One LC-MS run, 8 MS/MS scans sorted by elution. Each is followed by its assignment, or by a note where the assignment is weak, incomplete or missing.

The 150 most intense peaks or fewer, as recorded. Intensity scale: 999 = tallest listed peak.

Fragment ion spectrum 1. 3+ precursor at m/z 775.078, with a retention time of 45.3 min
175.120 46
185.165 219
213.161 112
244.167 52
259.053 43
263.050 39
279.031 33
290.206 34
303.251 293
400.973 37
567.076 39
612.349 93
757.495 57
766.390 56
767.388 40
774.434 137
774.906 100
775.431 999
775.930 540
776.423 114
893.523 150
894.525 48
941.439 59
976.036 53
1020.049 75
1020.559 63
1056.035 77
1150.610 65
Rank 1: VLAGQTLDINM(ox)AGEPK(prop)PDRPK with an M+1 precursor, 40%
Fragment annotation:
* 185.165 = a2
* 213.161 = b2
* 244.167 = y2
* 612.349 = y5
* 893.523 = y7
* 894.525 = y7 M+1

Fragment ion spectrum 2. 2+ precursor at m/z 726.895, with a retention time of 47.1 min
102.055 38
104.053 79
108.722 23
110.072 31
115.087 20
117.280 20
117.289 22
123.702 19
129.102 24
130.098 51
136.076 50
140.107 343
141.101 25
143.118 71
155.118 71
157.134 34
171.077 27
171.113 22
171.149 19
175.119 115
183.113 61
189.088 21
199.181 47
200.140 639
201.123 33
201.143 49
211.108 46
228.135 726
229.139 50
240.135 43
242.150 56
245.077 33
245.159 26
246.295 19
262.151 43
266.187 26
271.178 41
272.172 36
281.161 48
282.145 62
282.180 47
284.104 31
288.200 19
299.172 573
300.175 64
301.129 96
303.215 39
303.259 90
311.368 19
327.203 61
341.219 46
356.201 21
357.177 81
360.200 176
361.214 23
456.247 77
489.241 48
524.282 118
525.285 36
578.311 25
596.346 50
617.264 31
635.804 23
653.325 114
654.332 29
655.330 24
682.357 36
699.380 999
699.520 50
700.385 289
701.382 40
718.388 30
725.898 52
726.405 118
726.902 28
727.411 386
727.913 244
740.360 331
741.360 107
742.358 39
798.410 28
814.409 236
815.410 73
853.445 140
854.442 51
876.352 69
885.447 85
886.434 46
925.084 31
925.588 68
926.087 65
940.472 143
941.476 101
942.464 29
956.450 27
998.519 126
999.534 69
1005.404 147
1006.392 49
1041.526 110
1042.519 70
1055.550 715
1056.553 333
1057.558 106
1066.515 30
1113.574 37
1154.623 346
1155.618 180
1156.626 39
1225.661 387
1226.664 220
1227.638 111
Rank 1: NIAVGK(prop)DPLEGQR, 90%
Matched intensity: 58% | Protein: AH receptor-interacting protein (AIP, O00170) | Protein positions: 107-119 | Organism: Homo sapiens
Fragment annotation:
* 102.055 = imm E
* 143.118 = internal AV-CO
* 171.113 = internal AV
* 175.119 = y1
* 200.140 = a2
* 201.143 = a2 M+1
* 211.108 = b2-NH3
* 228.135 = b2
* 229.139 = b2 M+1
* 242.150 = internal GK(prop)
* 271.178 = a3
* 281.161 = b3-H2O
* 282.145 = b3-NH3
* 299.172 = b3
* 300.175 = b3 M+1
* 341.219 = internal VGK(prop)
* 357.177 = internal GK(prop)D
* 360.200 = y3
* 456.247 = internal VGK(prop)D
* 489.241 = y4
* 682.357 = y6-NH3
* 699.380 = y6
* 700.385 = y6 M+1
* 701.382 = y6 M+2
* 718.388 = p-NH3^2
* 814.409 = y7
* 815.410 = y7 M+1
* 1055.550 = y9
* 1056.553 = y9 M+1
* 1057.558 = y9 M+2
* 1154.623 = y10
* 1155.618 = y10 M+1
* 1156.626 = y10 M+2
* 1225.661 = y11
* 1226.664 = y11 M+1

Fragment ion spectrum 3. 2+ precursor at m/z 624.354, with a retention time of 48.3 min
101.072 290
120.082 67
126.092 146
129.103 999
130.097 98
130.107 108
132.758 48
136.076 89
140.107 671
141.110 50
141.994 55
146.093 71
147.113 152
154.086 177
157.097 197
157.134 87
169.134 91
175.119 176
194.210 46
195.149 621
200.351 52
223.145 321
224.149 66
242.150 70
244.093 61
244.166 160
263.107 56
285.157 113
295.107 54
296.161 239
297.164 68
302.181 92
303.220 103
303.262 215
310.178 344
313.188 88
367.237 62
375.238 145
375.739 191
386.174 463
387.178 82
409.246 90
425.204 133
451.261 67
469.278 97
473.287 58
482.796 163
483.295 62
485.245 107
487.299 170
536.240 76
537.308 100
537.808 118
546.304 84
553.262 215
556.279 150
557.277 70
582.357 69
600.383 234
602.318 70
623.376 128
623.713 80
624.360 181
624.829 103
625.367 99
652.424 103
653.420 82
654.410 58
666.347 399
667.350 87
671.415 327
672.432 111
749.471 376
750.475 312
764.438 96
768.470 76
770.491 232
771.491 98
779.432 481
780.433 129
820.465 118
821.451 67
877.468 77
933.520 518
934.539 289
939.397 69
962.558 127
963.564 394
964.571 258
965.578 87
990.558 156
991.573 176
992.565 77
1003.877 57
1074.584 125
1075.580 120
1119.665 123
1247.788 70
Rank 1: GVQK(prop)ILQDYK, 90%
Matched intensity: 33% | Protein: ATP synthase F(1) complex subunit beta, mitochondrial (ATP5F1B, P06576) | Protein positions: 423-432 | Organism: Homo sapiens
Fragment annotation:
* 101.072 = imm Q
* 129.103 = a2
* 130.107 = a2 M+1
* 136.076 = imm Y
* 147.113 = y1
* 157.097 = b2
* 285.157 = b3
* 310.178 = y2
* 425.204 = y3
* 469.278 = b4
* 536.240 = y4-NH3
* 537.308 = y8-H2O^2
* 537.808 = y8-H2O^2 M+1
* 546.304 = y8^2
* 553.262 = y4
* 582.357 = b5
* 666.347 = y5
* 667.350 = y5 M+1
* 779.432 = y6
* 780.433 = y6 M+1
* 963.564 = y7
* 964.571 = y7 M+1
* 965.578 = y7 M+2
* 1074.584 = y8-NH3
* 1075.580 = y8-NH3 M+1

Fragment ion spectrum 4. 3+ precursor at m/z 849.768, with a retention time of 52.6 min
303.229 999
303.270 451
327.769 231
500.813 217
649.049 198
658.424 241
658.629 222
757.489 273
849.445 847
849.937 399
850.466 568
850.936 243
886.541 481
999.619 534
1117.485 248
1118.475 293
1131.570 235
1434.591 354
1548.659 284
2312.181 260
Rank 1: GATELTHEDYMEGILEVQAK(prop)KK with an M+1 precursor, 20%; else GATELTHEDYMEGILEVQAKK(prop)K with an M+1 precursor, 20%
Positional isomers that this scan does not fully resolve.
Fragment annotation (best match):
* 658.424 = y5
* 757.489 = y6
* 886.541 = y7
* 999.619 = y8
* 1117.485 = b10
* 1434.591 = b13

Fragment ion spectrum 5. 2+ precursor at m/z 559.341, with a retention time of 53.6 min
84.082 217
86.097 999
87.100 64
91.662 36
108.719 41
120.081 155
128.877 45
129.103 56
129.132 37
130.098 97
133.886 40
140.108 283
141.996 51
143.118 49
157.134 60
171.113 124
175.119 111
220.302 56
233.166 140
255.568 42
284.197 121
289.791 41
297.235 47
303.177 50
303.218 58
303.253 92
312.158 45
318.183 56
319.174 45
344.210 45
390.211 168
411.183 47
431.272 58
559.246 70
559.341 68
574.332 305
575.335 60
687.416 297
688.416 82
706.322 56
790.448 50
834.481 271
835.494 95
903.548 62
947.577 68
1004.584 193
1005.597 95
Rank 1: IGLFIK(prop)AGSR, 90%
Matched intensity: 62% | Protein: Cytochrome b-c1 complex subunit 2, mitochondrial (UQCRC2, P22695) | Protein positions: 61-70 | Organism: Homo sapiens
Fragment annotation:
* 86.097 = imm L/I
* 87.100 = imm L/I M+1
* 120.081 = imm F
* 143.118 = a2
* 171.113 = b2
* 175.119 = y1
* 284.197 = b3
* 318.183 = internal GLF
* 319.174 = y3
* 344.210 = y6^2
* 390.211 = y4
* 431.272 = b4
* 559.341 = p^2
* 574.332 = y5
* 575.335 = y5 M+1
* 687.416 = y6
* 688.416 = y6 M+1
* 834.481 = y7
* 947.577 = y8
* 1004.584 = y9

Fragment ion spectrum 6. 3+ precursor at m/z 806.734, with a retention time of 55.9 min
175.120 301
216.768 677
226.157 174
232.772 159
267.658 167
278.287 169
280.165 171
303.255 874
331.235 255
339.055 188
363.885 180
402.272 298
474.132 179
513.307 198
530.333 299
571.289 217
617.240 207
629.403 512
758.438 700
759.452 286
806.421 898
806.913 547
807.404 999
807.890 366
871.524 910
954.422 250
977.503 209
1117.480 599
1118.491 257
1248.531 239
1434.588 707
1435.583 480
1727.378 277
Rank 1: GATELTHEDYMEGILEVQAK(prop)K, 90%
Matched intensity: 44% | Protein: 26S proteasome regulatory subunit 6A (PSMC3, P17980) | Protein positions: 411-431 | Organism: Homo sapiens
Fragment annotation:
* 331.235 = y2
* 402.272 = y3
* 513.307 = y4-NH3
* 530.333 = y4
* 629.403 = y5
* 758.438 = y6
* 871.524 = y7
* 954.422 = b9
* 1117.480 = b10
* 1118.491 = b10 M+1
* 1248.531 = b11
* 1434.588 = b13
* 1435.583 = b13 M+1

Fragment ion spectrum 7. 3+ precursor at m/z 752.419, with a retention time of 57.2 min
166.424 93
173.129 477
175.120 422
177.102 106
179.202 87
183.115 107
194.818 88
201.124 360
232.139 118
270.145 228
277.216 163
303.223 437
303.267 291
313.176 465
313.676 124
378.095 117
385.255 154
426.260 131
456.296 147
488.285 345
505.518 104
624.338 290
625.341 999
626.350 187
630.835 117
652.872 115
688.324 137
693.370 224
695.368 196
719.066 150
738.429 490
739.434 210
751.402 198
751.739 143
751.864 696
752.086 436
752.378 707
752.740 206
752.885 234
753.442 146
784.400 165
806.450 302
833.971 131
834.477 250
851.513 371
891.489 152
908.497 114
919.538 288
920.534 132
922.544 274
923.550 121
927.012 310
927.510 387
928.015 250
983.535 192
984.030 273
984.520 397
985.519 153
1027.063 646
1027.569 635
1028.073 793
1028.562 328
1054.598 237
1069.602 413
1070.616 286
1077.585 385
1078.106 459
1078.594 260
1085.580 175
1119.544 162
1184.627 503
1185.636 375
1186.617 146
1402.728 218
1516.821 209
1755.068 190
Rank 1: VTSIADRLNVDFALIHK(prop)ER with an M+2 precursor, 90%
Matched intensity: 56% | Protein: Ribose-phosphate pyrophosphokinase 1 (PRPS1, P60891) | Protein positions: 178-196 | Organism: Homo sapiens
Fragment annotation:
* 173.129 = a2
* 175.120 = y1
* 183.115 = b2-H2O
* 201.124 = b2
* 270.145 = b3-H2O
* 313.176 = y4^2
* 313.676 = y4^2 M+1
* 426.260 = y6^2
* 488.285 = y3
* 625.341 = y4
* 626.350 = y4 M+1
* 693.370 = b13-NH3^2
* 738.429 = y5
* 739.434 = y5 M+1
* 806.450 = b15-NH3^2
* 833.971 = y13^2
* 834.477 = y6-NH3
* 851.513 = y6
* 891.489 = y14^2
* 922.544 = y7
* 923.550 = y7 M+1
* 927.012 = y15^2
* 927.510 = y15^2 M+1
* 928.015 = y15^2 M+2
* 983.535 = y16^2
* 984.030 = y16^2 M+1
* 1027.063 = y17^2
* 1027.569 = y17^2 M+1
* 1028.073 = y17^2 M+2
* 1069.602 = b10
* 1077.585 = y18^2
* 1184.627 = b11
* 1185.636 = b11 M+1
* 1402.728 = b13

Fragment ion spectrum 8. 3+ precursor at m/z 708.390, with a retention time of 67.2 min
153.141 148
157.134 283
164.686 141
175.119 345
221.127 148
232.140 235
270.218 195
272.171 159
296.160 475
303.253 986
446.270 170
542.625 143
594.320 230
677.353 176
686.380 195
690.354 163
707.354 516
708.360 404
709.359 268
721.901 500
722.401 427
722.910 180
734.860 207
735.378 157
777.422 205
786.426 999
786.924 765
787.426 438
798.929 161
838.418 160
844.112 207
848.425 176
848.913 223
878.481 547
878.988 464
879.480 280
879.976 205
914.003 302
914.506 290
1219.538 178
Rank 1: TGHIAAGTSTNGIK(prop)FKIHGR with an M+1 precursor, 25%; else TGHIAAGTSTNGIKFK(prop)IHGR with an M+1 precursor, 15%
Positional isomers that this scan does not fully resolve.
Fragment annotation (best match):
* 175.119 = y1
* 232.140 = y2
* 777.422 = y14-H2O^2
* 786.426 = y14^2
* 786.924 = y14^2 M+1
* 787.426 = y14^2 M+2
* 914.003 = y17^2
* 914.506 = y17^2 M+1

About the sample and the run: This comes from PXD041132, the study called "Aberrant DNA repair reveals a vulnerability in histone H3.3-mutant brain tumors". The specimen is from Homo sapiens. Sample conditions: run type: blank. Cleaved with trypsin. The instrument was Q Exactive HF, and the fragmentation method was HCD.